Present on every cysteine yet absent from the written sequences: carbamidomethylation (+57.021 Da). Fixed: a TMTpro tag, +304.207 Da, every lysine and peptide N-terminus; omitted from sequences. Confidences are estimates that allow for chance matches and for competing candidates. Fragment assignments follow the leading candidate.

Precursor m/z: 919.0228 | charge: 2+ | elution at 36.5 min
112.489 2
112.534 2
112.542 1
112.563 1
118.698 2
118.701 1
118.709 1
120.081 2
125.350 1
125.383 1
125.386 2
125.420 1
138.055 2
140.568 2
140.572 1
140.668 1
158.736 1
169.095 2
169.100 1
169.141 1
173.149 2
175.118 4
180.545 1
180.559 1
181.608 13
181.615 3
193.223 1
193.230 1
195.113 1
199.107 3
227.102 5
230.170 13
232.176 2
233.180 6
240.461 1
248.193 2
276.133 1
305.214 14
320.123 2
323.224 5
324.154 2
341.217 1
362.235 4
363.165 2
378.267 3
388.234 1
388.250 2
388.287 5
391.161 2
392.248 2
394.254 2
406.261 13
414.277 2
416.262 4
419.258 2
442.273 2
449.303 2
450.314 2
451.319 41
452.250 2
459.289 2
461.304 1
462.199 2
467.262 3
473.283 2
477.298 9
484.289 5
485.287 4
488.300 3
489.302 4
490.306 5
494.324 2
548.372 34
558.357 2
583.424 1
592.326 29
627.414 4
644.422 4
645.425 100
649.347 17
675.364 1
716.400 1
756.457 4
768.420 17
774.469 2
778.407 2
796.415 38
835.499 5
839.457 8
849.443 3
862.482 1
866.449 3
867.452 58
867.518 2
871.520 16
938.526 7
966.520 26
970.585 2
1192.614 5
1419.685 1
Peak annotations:
ion	m/z
y1	451.319
y2	548.372
y3	645.425
y4	774.469
y5	871.520
y6	970.585
b1	406.261
b2	477.298
b3	592.326
b4	649.347
b5	796.415
b6	867.452
b7	966.520
b9	1192.614
y3-18	627.414
y4-18	756.457
b2-18	459.289
b5-18	778.407
b6-18	849.443
a1	378.267
a2	449.303
a5	768.420
a6	839.457
a7	938.526
internal-PP	195.113
internal-PE-28	199.107
internal-PE	227.102
internal-GFA	276.133
internal-DGF	320.123
internal-PEP	324.154
internal-ADGF	391.161
immonium F	120.081
cleaved tag	305.214
Interpretation: TADGFAVPEPPK (near certain, 99%)
Chemical formula: C72[13C]14H135N15[15N]4O24; Calculated monoisotopic mass: 1836.0278 Da; Precursor error: +1.7 ppm; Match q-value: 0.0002; Neutral mass: 1836.031 Da; Order taken from the database: none

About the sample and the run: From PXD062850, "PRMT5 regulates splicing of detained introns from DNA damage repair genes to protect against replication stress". The sample originates from Homo sapiens. Peptides were generated by digestion with trypsin. MS instrument: Orbitrap Eclipse | fragmentation: HCD.